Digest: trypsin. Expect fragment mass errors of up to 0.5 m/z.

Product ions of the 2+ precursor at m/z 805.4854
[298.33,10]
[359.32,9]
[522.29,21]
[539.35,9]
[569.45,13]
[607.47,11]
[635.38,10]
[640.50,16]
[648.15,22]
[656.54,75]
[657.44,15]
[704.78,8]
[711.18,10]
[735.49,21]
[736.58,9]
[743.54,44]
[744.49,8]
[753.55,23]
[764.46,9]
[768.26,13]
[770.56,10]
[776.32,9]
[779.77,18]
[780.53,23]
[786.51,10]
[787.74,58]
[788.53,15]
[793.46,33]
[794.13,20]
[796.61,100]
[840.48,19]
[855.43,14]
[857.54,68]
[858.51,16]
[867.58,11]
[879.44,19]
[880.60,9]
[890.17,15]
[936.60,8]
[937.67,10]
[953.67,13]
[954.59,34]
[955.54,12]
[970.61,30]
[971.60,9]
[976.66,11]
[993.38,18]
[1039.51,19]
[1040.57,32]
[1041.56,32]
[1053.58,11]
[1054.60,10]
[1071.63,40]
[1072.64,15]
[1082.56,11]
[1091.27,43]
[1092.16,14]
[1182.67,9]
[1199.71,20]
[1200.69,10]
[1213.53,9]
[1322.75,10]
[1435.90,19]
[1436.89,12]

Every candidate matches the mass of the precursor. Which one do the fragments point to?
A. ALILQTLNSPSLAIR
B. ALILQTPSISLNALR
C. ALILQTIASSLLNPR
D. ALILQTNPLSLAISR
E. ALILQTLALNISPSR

Answer: A

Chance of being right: 0.99
Fragment annotation: 298.33: b3 | 359.32: y3 | 522.29: b5-NH3 | 539.35: b5 | 640.50: b6 | 656.54: y6 | 657.44: y6 13C | 735.49: b7-H2O | 736.58: b7-H2O 13C | 743.54: y7 | 744.49: y7 13C | 753.55: b7 | 796.61: precursor-H2O++ | 840.48: y8-NH3 | 857.54: y8 | 858.51: y8 13C | 867.58: b8 | 936.60: b9-H2O | 937.67: b9-NH3 | 954.59: b9 | 955.54: b9 13C | 970.61: y9 | 971.60: y9 13C | 1071.63: y10 | 1072.64: y10 13C | 1182.67: y11-NH3 | 1199.71: y11 | 1200.69: y11 13C | 1322.75: b13 | 1435.90: b14 | 1436.89: b14 13C